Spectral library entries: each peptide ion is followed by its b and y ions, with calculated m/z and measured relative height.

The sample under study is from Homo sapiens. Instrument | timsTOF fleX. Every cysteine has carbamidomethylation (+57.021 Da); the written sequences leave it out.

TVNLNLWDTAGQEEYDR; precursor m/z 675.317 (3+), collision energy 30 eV
<p m="420.180" h="68"/> <y6++>
<p m="428.250" h="48"/> <b4>
<p m="453.209" h="30"/> <y3>
<p m="484.209" h="67"/> <y8++>
<p m="534.733" h="61"/> <y9++>
<p m="542.293" h="72"/> <b5>
<p m="582.252" h="74"/> <y4>
<p m="685.286" h="71"/> <y11++>
<p m="711.294" h="23"/> <y5>
<p m="839.353" h="54"/> <y6>
<p m="896.374" h="83"/> <y7>
<p m="912.413" h="100"/> <y15++>
<p m="956.484" h="21"/> <b8>
<p m="967.412" h="51"/> <y8>
<p m="1068.459" h="24"/> <y9>
<p m="1185.590" h="44"/> <b11>

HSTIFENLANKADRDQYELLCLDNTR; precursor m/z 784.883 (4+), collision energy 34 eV
<p m="390.210" h="60"/> <y3>
<p m="415.196" h="37"/> <b7++>
<p m="446.221" h="35"/> <y7++>
<p m="471.738" h="54"/> <b8++>
<p m="505.237" h="51"/> <y4>
<p m="507.256" h="100"/> <b9++>
<p m="564.278" h="5"/> <b10++>
<p m="586.298" h="47"/> <b5>
<p m="618.321" h="37"/> <y5>
<p m="628.325" h="24"/> <b11++>
<p m="663.844" h="22"/> <b12++>
<p m="715.341" h="39"/> <b6>
<p m="778.351" h="69"/> <y6>
<p m="829.384" h="47"/> <b7>
<p m="891.435" h="37"/> <y7>
<p m="941.442" h="23"/> <y15++>
<p m="942.468" h="17"/> <b8>
<p m="1004.519" h="21"/> <y8>
<p m="1013.505" h="11"/> <b9>
<p m="1062.511" h="35"/> <y17++>
<p m="1067.003" h="17"/> <b18++>
<p m="1098.029" h="65"/> <y18++>
<p m="1123.545" h="47"/> <b19++>
<p m="1127.548" h="5"/> <b10>
<p m="1276.114" h="31"/> <y21++>

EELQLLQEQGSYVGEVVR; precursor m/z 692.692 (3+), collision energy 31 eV
<p m="259.092" h="20"/> <b2>
<p m="372.177" h="9"/> <b3>
<p m="411.229" h="30"/> <y7++>
<p m="500.235" h="17"/> <b4>
<p m="547.285" h="31"/> <y10++>
<p m="559.320" h="100"/> <y5>
<p m="613.319" h="47"/> <b5>
<p m="658.388" h="38"/> <y6>
<p m="726.403" h="36"/> <b6>
<p m="732.378" h="30"/> <y13++>
<p m="821.452" h="12"/> <y7>
<p m="854.462" h="22"/> <b7>
<p m="908.484" h="26"/> <y8>
<p m="909.491" h="14"/> <y16++>
<p m="965.505" h="35"/> <y9>
<p m="983.504" h="8"/> <b8>
<p m="1093.564" h="25"/> <y10>
<p m="1111.563" h="13"/> <b9>
<p m="1168.584" h="12"/> <b10>
<p m="1255.616" h="31"/> <b11>
<p m="1418.680" h="16"/> <b12>